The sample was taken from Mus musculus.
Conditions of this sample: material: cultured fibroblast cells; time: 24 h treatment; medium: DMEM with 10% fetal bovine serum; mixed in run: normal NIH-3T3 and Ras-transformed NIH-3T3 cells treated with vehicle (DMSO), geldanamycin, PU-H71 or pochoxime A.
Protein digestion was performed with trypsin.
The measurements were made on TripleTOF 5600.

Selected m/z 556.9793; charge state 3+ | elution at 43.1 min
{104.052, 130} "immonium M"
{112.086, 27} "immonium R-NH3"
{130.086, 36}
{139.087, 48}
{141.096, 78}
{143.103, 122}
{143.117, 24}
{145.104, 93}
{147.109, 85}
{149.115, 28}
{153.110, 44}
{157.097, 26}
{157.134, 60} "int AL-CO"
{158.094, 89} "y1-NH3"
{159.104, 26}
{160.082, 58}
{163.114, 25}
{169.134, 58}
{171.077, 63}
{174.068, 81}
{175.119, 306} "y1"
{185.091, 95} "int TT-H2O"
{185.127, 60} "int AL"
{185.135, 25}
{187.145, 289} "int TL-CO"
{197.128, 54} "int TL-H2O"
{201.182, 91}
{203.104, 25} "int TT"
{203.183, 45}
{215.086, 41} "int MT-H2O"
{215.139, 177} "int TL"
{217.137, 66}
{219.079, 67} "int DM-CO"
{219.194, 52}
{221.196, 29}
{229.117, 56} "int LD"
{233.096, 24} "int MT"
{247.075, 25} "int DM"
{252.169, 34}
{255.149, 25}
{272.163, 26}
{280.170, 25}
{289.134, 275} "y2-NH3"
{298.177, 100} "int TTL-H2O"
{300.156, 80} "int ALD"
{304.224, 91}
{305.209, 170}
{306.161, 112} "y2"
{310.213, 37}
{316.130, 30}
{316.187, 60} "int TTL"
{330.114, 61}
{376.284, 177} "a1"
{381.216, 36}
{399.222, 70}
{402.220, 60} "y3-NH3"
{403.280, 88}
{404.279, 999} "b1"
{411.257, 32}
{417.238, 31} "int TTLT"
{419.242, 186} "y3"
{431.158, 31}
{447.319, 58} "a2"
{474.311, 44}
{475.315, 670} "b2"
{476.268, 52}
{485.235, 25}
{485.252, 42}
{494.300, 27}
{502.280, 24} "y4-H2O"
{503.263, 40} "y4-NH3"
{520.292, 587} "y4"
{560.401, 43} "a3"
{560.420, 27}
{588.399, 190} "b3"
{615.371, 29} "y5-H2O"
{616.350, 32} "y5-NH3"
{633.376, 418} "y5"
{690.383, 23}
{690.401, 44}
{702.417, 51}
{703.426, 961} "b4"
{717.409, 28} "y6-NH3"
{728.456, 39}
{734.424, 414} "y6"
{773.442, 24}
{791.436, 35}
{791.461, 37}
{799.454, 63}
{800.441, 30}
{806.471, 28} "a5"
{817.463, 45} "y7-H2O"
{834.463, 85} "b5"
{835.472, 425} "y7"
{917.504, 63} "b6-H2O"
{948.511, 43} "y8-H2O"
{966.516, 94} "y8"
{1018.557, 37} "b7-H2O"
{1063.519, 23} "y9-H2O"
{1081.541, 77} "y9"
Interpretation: (+304.21)-VALDMTTLTIMR
Confidence: 99%
Precursor error: -5.8 ppm | Bond coverage: 11 of 11 | Organism: Mus musculus